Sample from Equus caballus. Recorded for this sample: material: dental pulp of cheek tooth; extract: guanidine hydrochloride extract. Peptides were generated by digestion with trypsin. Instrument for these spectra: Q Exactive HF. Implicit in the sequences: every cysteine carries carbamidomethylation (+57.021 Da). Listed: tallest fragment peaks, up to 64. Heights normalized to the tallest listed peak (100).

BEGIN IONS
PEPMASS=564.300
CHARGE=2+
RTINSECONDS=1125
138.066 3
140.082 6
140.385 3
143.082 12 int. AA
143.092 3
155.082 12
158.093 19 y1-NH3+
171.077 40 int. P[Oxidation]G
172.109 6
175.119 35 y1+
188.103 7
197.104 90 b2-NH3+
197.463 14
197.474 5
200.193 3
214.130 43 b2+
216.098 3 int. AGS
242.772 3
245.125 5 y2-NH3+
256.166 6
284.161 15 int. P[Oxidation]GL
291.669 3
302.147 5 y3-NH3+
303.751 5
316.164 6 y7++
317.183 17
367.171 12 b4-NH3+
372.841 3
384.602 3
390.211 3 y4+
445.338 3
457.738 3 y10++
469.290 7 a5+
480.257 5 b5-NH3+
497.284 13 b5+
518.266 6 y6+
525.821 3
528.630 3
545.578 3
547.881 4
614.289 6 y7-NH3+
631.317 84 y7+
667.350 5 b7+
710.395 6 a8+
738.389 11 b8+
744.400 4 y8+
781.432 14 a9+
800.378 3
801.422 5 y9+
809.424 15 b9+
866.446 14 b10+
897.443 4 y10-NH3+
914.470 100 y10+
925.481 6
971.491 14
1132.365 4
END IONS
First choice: GRP[Oxidation]GLP[Oxidation]GAAGSR, 0.90
Chemical formula: C45H78N18O16
Calculated monoisotopic mass: 1126.5843 Da
Explained intensity: 80%
Cleavages seen: 10 of 11
Measured neutral mass: 1126.585 Da